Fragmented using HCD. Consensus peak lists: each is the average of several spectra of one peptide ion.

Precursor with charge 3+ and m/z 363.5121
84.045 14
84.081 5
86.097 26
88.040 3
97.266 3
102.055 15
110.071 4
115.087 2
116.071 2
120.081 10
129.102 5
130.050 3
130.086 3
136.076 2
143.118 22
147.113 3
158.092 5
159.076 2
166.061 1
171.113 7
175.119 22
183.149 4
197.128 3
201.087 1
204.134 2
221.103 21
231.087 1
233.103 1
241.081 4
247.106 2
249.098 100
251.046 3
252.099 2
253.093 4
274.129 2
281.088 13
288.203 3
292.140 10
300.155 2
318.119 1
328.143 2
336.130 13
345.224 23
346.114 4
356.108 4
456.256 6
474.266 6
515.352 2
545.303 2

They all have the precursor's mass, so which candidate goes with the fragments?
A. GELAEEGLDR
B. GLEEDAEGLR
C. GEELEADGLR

B, namely GLEEDAEGLR. Matched b and y ions stand at 2 for A, 7 for B and 3 for C.

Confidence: high, 99%
Peak assignments: 84.045 -> Imm-E-H2O, 86.097 -> Imm-L/I, 88.040 -> Imm-D, 102.055 -> Imm-E, 143.118 -> a2, 158.092 -> y1-NH3, 171.113 -> b2, 175.119 -> y1, 288.203 -> y2, 300.155 -> b3, 345.224 -> y3, 456.256 -> y4-H2O, 474.266 -> y4, 545.303 -> y5